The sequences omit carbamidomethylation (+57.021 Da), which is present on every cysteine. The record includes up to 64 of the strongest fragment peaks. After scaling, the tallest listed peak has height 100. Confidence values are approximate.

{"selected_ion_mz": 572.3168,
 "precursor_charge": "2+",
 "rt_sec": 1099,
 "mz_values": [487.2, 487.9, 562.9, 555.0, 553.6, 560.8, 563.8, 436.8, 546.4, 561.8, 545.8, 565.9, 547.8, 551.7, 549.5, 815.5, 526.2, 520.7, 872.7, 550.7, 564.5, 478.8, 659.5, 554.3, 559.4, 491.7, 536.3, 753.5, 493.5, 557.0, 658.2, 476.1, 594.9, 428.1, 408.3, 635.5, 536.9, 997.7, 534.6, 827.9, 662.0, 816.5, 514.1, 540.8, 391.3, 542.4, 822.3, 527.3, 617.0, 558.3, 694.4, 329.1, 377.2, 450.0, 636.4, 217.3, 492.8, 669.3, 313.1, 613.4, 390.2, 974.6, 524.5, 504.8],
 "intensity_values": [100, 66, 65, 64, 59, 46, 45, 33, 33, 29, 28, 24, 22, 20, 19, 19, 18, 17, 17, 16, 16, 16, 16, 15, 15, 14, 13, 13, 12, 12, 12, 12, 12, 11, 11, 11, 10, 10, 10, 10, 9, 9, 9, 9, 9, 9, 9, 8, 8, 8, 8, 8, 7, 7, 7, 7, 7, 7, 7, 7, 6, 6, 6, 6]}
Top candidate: AVTGPGNRPFK
Assignment confidence: 0.99
PTMs: none
Precursor error: -0.5 ppm
Matched intensity: 17%
Observed mass: 1142.619 Da
Residues whose order the peaks leave open: A1-T3, P5-R8, P9-F10
Assigned peaks: 391.3: y3, 815.5: y7, 872.7: y8, 436.8: y8^2+, 329.1: b4, 753.5: b8, 997.7: b10, 408.3: b5-H2O or y7^2+, 562.9: precursor-H2O^2+, 816.5: y7 isotope

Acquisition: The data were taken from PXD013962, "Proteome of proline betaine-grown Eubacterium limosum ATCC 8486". Material from Eubacterium limosum was analysed. Recorded for this sample: strain: ATCC 8486; material: cells; medium: defined medium with 50 mM proline betaine; treatment: growth substrate proline betaine. The peptides come from proteins digested with trypsin. Which instrument? Orbitrap Fusion. Fragment m/z values are accurate only to about 0.5.